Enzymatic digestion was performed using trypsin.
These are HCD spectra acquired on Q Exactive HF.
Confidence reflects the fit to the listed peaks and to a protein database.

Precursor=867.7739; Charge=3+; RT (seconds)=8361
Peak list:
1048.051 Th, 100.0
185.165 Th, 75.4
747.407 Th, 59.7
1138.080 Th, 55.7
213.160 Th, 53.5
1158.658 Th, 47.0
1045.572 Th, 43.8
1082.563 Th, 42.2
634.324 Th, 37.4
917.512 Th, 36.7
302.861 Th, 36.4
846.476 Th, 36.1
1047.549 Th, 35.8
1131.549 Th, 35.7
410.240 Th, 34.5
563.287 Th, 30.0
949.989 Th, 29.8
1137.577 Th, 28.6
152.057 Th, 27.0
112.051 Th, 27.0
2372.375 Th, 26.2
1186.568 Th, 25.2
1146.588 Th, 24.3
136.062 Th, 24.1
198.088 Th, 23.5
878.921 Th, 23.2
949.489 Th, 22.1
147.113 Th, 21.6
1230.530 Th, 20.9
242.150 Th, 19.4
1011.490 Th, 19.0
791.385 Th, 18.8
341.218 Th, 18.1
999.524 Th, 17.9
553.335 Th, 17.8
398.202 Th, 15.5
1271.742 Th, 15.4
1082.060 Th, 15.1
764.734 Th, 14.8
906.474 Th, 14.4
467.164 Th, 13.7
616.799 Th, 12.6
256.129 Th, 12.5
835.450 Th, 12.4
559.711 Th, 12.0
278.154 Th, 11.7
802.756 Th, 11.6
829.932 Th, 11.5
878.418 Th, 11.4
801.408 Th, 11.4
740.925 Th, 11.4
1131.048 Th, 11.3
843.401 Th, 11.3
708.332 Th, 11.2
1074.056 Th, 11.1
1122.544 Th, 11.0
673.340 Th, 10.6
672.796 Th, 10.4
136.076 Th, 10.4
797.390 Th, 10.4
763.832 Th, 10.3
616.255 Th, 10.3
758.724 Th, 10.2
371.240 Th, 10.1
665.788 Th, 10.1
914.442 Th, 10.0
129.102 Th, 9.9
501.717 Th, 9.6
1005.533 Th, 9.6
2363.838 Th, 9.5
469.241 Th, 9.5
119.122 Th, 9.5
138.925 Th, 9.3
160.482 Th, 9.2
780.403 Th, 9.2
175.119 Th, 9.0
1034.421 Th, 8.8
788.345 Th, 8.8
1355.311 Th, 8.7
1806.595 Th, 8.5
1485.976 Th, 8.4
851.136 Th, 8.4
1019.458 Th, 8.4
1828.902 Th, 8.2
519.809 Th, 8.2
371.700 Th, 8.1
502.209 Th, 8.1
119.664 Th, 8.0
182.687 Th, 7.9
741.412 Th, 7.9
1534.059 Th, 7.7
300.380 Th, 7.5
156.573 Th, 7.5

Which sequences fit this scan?
VLQS[Phospho]PVSSEDHAILQAVIAGDLMK
Reliability: confident
Other candidates: n/a

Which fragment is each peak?
147.11: y1; 278.15: y2; 563.29: y5; 634.32: y6; 747.41: y7; 846.48: y8; 917.51: y9; 1045.57: y10; 1158.66: y11; 1271.74: y12; 949.49: y18++; 1047.55: y20++; 1131.05: y21++; 213.16: b2; 341.22: b3; 665.79: b12++; 129.10: y1-H2O; 1082.06: y21-H3PO4++; 1122.54: y21-NH3++; 1186.57: y22-NH3++; 410.24: b4-H3PO4; 616.80: b12-H3PO4++; 673.34: b13-H3PO4++; 185.17: a2; 242.15: internal-LQ; 949.99: y18++ isotope

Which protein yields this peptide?
Diacylglycerol kinase iota (DGKI, O75912), residues 910 to 933.

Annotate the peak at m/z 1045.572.
The ion observed at m/z 1045.572 is y10. It represents the last 10 residues (QAVIAGDLMK), charge 1+.

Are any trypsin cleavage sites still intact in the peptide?
Missed sites: 0.

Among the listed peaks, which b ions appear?
b2, b3 and b12.